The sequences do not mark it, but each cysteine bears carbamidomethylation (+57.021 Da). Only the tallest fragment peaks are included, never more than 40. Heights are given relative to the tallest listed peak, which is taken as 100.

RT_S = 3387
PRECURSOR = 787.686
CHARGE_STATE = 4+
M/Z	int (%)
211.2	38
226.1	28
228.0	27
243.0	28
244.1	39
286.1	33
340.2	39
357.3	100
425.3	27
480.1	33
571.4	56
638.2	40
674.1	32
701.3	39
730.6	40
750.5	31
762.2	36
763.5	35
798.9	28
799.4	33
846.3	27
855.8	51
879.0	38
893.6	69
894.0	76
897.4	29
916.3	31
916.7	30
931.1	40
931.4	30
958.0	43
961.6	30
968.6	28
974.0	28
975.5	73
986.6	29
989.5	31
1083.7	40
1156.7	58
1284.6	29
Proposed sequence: INEILSNALKRGEIIAKQGGGGGGGSVPGIER, 90%
Modifications: none | Monoisotopic mass: 3146.7160 Da | Bond coverage: 8 of 31 | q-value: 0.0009 | From protein: Heterogeneous nuclear ribonucleoprotein M (HNRNPM, P52272)
Ion assignments:
b2	228.0
b3	357.3
y5	571.4
y18(2+)	799.4
y19(2+)	855.8
y28(3+)	894.0
y29(3+)	931.4
b9 or y11-NH3	968.6
y14	1156.7
y15	1284.6

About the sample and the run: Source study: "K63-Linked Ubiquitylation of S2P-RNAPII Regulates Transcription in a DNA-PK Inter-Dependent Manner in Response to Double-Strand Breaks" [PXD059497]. The material is from Homo sapiens. Cell lysis, immunoprecipitation with anti-S2P-RNAPII or IgG, on-bead digestion; EvoSep ONE LC coupled to Orbitrap Fusion Lumos with FAIMS Pro, label-free quantitation. Experimental condition: strain: U2OS; material: cell lysate immunoprecipitate; treatment: neocarzinostatin; time: 2 h; antibody: control IgG; extract: immunoprecipitation, on-bead digestion. Digestion protease: trypsin. Acquisition: HCD on Orbitrap Fusion Lumos. The fragment scans are low resolution (about ±0.5 m/z).